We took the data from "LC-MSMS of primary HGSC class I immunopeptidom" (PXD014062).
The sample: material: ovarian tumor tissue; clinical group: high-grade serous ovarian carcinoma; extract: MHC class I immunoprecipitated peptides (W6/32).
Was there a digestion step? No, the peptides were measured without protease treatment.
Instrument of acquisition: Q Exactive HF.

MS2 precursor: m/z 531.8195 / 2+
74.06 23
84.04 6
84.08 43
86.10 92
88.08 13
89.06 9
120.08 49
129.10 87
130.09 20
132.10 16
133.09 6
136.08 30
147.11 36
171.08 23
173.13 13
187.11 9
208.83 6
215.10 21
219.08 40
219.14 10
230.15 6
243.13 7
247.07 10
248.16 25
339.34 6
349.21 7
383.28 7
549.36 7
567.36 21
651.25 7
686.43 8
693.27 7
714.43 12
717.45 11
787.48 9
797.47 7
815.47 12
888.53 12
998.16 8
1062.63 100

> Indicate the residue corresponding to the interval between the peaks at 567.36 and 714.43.
Subtraction gives 147.07, which matches the residue mass of phenylalanine (F) (147.07).

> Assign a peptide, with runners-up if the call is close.
KPKVNFTTK 0.99

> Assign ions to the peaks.
mz,ion
74.06,immonium T
84.08,immonium K-NH3
120.08,immonium F
129.10,y1-H2O
130.09,y1-NH3
147.11,y1
230.15,y2-H2O
248.16,y2
349.21,y3
549.36,b5-H2O
567.36,b5
686.43,a6
714.43,b6
787.48,a7
797.47,b7-H2O
815.47,b7
1062.63,precursor